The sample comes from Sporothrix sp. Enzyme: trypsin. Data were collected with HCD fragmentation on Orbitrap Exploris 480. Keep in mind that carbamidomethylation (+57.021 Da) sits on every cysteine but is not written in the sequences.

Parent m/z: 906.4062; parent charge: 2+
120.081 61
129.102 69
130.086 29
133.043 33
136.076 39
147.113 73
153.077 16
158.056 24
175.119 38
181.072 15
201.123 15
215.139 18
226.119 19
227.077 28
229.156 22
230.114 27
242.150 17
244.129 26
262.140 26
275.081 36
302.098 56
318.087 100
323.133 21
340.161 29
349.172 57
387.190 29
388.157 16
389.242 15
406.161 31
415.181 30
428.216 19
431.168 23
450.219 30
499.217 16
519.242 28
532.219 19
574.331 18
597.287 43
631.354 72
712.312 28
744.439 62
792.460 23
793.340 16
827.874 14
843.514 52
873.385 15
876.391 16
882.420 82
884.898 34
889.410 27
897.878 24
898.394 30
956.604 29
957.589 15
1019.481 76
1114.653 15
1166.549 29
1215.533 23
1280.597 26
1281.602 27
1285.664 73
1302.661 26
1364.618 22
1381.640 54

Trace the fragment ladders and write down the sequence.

The uncharged mass of the precursor at m/z 906.4062 (2+) is 1810.798 Da.

y ladder, read from the C-terminal end, beginning with water plus a proton (19.018):
y1 147.113: +128.095 = K
y2 262.140: +115.027 = D
y3 349.172: +87.032 = S
y4 450.219: +101.047 = T
y5 597.287: +147.068 = F
y6 712.312: +115.025 = D
y8 882.420: +170.108 = a gap that fits A + V, or G + L/I (order open)
y9 1019.481: +137.061 = H
y10 1166.549: +147.068 = F
y11 1280.597: +114.048 = N
y12 1381.640: +101.043 = T
Difference between MH+ and the last y ion: 430.17 = an open gap

The b ions, taken from the N-terminus, build up from a proton (1.007):
b1 158.056: +157.049 = N with the terminal +43.01
b2 318.087: +160.031 = C(+57.02)
b3 431.168: +113.081 = L/I
b4 532.219: +101.051 = T
b(n) 1215.533: +683.314 = an open gap

That gives [+43.0058]-NCLTNFH<170.108>DFTSDK; these steps do not settle the rest. L = Leu or Ile.

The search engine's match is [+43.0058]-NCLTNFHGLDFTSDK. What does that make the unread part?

Gap 170.108 -> GL (170.106)
The whole peptide comes to 1810.794 Da, against 1810.798 measured.

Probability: 90%
Ions assigned: 120.081 imm F, 129.102 y1-H2O+, 130.086 y1-NH3+, 133.043 imm C(cam), 147.113 y1+, 158.056 b1+, 215.139 internal-LT, 244.129 y2-H2O+, 262.140 y2+, 318.087 b2+, 349.172 y3+, 431.168 b3+, 450.219 y4+, 532.219 b4+, 597.287 y5+, 712.312 y6+, 827.874 y14++, 882.420 y8+, 1019.481 y9+, 1166.549 y10+, 1215.533 b10+, 1280.597 y11+, 1281.602 y11+ isotope, 1364.618 y12-NH3+, 1381.640 y12+